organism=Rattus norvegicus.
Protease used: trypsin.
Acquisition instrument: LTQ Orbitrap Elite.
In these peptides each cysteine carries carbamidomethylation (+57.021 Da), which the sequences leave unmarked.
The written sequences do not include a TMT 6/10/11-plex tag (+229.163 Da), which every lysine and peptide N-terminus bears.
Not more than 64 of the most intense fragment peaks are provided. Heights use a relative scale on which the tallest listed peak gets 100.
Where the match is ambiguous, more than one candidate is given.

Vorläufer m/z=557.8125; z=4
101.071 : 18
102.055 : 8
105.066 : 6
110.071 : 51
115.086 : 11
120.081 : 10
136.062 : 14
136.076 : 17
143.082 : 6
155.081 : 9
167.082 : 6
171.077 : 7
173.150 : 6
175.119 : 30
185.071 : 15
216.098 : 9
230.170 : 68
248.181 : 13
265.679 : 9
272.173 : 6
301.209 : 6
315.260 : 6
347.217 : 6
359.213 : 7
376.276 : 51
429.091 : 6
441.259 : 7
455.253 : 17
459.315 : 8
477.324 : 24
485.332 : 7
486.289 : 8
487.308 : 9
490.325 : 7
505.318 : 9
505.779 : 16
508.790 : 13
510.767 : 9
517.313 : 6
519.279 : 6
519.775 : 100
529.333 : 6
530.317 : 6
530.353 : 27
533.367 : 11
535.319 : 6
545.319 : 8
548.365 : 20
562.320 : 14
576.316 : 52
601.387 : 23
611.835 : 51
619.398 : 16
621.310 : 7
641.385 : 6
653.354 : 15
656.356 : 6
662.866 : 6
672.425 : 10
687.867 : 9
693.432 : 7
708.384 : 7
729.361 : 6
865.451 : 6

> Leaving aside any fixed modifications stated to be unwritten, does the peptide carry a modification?
Negative.

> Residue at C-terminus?
K = lysine.

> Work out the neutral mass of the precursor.
2227.221 Da, obtained as 4 × (m/z − 1.00728).

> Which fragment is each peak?
101.071 is Q immonium | 102.055 is E immonium | 110.071 is H immonium | 115.086 is int(AA-CO) | 143.082 is int(AA) | 216.098 is int(SQ) | 230.170 is whole tag | 265.679 is y3-H2O^2 | 301.209 is b1 | 347.217 is b5^2 | 376.276 is y1 | 455.253 is b7^2 | 459.315 is y2-H2O | 477.324 is y2 | 485.332 is b3 | 510.767 is b8-H2O^2 | 519.775 is b8^2 | 530.353 is y3-H2O | 548.365 is y3 | 576.316 is b9^2 | 601.387 is y4-H2O | 611.835 is b10^2 | 619.398 is y4 | 653.354 is b11-H2O^2 | 672.425 is y5-H2O | 693.432 is b5

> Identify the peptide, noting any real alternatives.
AALAHSEEIATSQAAATK (near certain, 99%)

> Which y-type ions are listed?
y1, y2, y3 and y4.

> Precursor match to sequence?
Theory gives m/z 557.8126; the error is then -0.2 ppm.

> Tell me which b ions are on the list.
b1, b3, b5, b7, b8, b9 and b10.

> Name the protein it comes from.
Plectin (Plec, P30427), residues 2747 to 2764; the same sequence is also encoded elsewhere (other genes: 1).